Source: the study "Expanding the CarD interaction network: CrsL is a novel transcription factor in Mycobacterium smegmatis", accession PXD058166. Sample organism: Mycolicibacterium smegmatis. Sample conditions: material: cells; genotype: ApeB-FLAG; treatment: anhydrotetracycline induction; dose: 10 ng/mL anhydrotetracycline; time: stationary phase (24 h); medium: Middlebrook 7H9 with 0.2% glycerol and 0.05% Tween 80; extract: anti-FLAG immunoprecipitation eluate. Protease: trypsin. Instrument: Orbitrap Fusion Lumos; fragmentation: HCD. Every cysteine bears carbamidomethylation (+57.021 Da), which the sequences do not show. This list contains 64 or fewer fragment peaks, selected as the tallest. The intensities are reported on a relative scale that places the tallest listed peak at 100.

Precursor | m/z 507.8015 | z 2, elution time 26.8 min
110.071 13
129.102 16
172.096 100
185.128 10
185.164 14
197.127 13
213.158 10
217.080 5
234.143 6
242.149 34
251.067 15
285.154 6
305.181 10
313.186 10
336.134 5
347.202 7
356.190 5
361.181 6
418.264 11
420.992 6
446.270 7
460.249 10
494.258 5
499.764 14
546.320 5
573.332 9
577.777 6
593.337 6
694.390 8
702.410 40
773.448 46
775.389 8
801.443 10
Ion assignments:
| m/z | ion |
|---|---|
| 129.102 | y1-H2O |
| 234.143 | y2 |
| 242.149 | b3 |
| 285.154 | GVQ internal |
| 305.181 | y3 |
| 313.186 | b4 |
| 356.190 | AGVQ internal |
| 418.264 | y4 |
| 546.320 | y5 |
| 702.410 | y7 |
| 773.448 | y8 |
Possible sequences:
- GAIAGVQIASK: secure, 99%
Error: +1.5 ppm
Explained intensity: 40%
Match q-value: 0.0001
From protein: Peptidoglycan D,D-transpeptidase PbpA (pbpA, A0QNG3)
Protein positions: 414-424
Organism: Mycolicibacterium smegmatis